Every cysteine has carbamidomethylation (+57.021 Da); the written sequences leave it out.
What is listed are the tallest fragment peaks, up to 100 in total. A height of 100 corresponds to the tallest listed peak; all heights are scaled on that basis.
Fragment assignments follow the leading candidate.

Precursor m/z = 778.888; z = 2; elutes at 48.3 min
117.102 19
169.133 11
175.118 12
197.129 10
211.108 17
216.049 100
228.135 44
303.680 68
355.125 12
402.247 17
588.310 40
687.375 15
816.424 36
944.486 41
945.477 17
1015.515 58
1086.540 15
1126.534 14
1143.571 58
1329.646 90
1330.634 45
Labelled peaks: 175.12 y1+, 211.11 b2-NH3+, 228.14 b2+, 402.25 y3+, 588.31 y5+, 687.38 y6+, 816.42 y7+, 944.49 y8+, 1015.52 y9+, 1086.54 y10+, 1126.53 y11-NH3+, 1143.57 y11+, 1329.65 y13+
Candidates:
1) VQGEGAAQEVADNIR: 99%
Chemical formula: C63H105N21O25; Monoisotopic mass: 1555.7590 Da; Intensity explained: 62%; Bond coverage: 10 of 14; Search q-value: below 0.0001; Taxon: Streptococcus mutans; Observed mass: 1555.761 Da; Order taken from the database: V1-Q2, G3-E4, A11-D12, N13-I14

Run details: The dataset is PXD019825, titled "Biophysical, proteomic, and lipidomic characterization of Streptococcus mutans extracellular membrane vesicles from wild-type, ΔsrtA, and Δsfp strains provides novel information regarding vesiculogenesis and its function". The origin of the sample is Streptococcus mutans serotype C. Recorded for this sample: material: cytoplasmic membrane; medium: Terleckyj defined medium; genotype: wild type. Protease: trypsin. Data were collected on Q Exactive HF.